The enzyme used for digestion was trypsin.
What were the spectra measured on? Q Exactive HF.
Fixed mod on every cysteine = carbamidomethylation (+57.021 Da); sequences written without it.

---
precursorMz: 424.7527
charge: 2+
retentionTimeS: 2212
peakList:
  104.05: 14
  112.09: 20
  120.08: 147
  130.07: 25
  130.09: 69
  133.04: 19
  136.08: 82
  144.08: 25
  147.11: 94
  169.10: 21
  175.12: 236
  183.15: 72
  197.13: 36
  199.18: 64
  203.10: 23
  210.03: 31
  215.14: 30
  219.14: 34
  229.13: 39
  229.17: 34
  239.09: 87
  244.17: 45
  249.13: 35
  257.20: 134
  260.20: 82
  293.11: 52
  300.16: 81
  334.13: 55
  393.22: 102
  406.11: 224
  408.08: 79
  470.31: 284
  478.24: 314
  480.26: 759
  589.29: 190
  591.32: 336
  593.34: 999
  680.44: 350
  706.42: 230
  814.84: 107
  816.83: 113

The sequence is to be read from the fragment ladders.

The precursor, m/z 424.7527 with charge state 2+, has neutral mass 847.491 Da.

In the y series, reading runs from the C-terminus and begins at water plus a proton (19.018):
y1 175.12: +156.10 = R
y3 393.22: +218.10 = possibly A + F (order not shown)
y4 480.26: +87.04 = S
y5 593.34: +113.08 = L/I
y6 706.42: +113.08 = L/I
Subtracting the last y ion from MH+: 142.08 = perhaps A + A

That gives {142.08}LLS{218.10}R; these steps do not settle the rest. L stands for leucine or isoleucine, which have the same mass.

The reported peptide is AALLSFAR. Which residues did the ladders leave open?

AA accounts for the 142.08 gap (calc. 142.074).
FA accounts for the 218.10 gap (calc. 218.106).
Whole peptide: calculated 847.492 Da, measured 847.491.

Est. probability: 0.99
Peak labels: {"593.34": "y(5)", "480.26": "y(4)", "175.12": "y(1)", "706.42": "y(6)", "120.08": "imm F", "393.22": "y(3)", "229.13": "y(2)-NH3", "112.09": "imm R-NH3"}